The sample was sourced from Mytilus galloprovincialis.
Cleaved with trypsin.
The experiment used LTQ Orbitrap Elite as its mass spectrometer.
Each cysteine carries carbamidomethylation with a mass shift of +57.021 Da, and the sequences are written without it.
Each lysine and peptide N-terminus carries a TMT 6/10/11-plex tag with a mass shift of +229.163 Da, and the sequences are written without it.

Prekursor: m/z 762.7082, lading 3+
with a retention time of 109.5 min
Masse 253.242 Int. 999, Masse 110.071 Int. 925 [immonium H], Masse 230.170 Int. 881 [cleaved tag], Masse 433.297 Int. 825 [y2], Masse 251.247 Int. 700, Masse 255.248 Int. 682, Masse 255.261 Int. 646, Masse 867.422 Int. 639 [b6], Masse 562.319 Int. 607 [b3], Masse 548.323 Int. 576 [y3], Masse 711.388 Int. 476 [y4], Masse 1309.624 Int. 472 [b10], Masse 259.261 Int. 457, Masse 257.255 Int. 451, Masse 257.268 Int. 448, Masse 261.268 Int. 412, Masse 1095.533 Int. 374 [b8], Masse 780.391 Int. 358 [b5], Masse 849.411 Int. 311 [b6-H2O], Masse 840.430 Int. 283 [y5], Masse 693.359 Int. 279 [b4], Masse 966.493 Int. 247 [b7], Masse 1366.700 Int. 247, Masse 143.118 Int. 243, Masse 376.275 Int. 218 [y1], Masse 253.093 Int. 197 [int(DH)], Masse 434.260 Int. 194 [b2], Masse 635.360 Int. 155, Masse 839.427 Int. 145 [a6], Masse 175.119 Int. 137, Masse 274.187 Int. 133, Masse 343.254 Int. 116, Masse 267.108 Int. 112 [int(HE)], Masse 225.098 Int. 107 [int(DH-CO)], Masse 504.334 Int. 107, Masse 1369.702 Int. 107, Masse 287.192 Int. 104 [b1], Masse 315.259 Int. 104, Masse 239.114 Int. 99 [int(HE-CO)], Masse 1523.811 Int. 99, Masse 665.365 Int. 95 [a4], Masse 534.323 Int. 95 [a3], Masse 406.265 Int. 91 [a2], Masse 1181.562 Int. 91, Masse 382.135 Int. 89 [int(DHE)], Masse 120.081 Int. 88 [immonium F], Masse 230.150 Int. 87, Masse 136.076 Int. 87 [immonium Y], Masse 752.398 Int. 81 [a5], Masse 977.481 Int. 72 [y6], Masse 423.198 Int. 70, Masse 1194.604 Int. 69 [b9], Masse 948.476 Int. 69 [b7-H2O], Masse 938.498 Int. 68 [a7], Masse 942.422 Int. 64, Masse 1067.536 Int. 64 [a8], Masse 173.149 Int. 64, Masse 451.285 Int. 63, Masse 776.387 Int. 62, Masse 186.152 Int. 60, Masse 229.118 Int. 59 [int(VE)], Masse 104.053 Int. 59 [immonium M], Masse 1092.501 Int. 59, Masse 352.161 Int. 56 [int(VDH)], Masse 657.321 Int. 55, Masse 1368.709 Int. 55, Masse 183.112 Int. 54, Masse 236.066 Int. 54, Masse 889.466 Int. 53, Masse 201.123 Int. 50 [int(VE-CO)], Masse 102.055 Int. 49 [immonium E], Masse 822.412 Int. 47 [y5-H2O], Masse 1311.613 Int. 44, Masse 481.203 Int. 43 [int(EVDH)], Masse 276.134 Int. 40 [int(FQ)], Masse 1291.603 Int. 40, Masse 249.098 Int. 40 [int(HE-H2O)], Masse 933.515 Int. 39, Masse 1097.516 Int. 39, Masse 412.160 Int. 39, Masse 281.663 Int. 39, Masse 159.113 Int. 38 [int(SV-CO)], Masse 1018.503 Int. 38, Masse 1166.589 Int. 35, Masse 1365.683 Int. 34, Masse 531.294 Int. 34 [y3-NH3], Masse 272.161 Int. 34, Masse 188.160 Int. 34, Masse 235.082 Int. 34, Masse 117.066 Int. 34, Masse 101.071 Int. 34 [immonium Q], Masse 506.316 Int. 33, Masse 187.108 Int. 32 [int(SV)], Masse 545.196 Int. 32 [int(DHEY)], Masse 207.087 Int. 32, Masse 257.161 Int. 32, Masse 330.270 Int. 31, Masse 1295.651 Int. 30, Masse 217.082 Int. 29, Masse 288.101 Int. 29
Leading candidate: GFQMSSVEVDHEYN[Deamidated]GK
P(correct): 0.99
Chemical formula: C94[13C]8H154N22[15N]2O33S
Intensity explained: 56%
Backbone bonds with an ion: 15 of 15
Protein: Vitellogenin domain-containing protein (MGAL_10B060088, A0A8B6F476)
Residues: 1604-1619
Protein's organism: Mytilus galloprovincialis
Stretches of unproven order: none